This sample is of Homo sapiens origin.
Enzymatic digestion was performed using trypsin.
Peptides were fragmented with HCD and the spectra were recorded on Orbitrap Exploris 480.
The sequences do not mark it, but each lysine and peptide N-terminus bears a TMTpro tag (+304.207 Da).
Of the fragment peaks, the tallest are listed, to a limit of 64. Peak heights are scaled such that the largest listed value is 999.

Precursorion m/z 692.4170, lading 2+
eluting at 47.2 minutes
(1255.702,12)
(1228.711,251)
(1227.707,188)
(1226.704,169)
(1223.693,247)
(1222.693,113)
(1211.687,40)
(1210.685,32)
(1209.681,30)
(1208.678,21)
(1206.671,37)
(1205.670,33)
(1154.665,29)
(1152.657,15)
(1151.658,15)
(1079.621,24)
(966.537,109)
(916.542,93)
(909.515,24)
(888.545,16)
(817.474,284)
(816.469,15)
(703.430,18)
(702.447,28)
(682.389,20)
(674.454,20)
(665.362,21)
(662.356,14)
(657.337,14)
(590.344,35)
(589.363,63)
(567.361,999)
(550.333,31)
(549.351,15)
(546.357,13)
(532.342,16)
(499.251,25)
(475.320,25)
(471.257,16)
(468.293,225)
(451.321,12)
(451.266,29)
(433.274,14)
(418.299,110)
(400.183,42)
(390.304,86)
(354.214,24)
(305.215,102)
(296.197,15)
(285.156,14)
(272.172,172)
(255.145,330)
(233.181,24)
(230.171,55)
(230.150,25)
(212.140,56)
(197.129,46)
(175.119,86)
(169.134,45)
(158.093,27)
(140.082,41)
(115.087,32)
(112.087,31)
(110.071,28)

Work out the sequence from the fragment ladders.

Precursor (2+) at m/z 692.4170: neutral mass 1382.819 Da.

y series, C-terminal end first, starting from the mass of water plus a proton (19.018):
y1 175.119: +156.101 = R
y2 272.172: +97.053 = P
y4 468.293: +196.121 = a gap that may be P + V (this step gives no order)
y5 567.361: +99.068 = V
y6 682.389: +115.028 = D
y 909.515: +227.126 = a gap that may be A + R, or L/I + N, or Q + V (this step gives no order)
y 966.537: +57.022 = G
Mass difference, last y ion to MH+: 417.29 = L/I with the terminal +304.21

Stepping through the b ions from the N-terminus, beginning from a proton (1.007):
b1 418.299: +417.292 = L/I with the terminal +304.21
b2 475.320: +57.021 = G
b3 532.342: +57.022 = G
b4 589.363: +57.021 = G
b5 702.447: +113.084 = L/I
b6 817.474: +115.027 = D
b7 916.542: +99.068 = V

These singly charged ions give only part of the sequence: LGGGLDV[gap 196.121]PR. I and L are not distinguished.

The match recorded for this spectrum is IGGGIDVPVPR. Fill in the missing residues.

- PV: calculated 196.121, observed 196.121
Total: 1382.821 Da calculated, 1382.819 Da from the precursor.

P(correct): 99%
Peaks accounted for: 567.361 -> y_5, 255.145 -> y_2-NH3, 817.474 -> b_6, 468.293 -> y_4, 272.172 -> y_2, 418.299 -> b_1, 966.537 -> y_10, 305.215 -> whole tag, 916.542 -> b_7, 390.304 -> a_1, 175.119 -> y_1, 589.363 -> b_4, 197.129 -> int VP, 169.134 -> int VP-CO, 112.087 -> imm(R-NH3), 550.333 -> y_5-NH3, 451.266 -> y_4-NH3, 702.447 -> b_5, 158.093 -> y_1-NH3, 475.320 -> b_2, 909.515 -> y_9, 354.214 -> y_3-NH3, 665.362 -> y_6-NH3, 682.389 -> y_6, 674.454 -> a_5, 532.342 -> b_3, 888.545 -> a_7, 296.197 -> int VPV, 285.156 -> int GGGI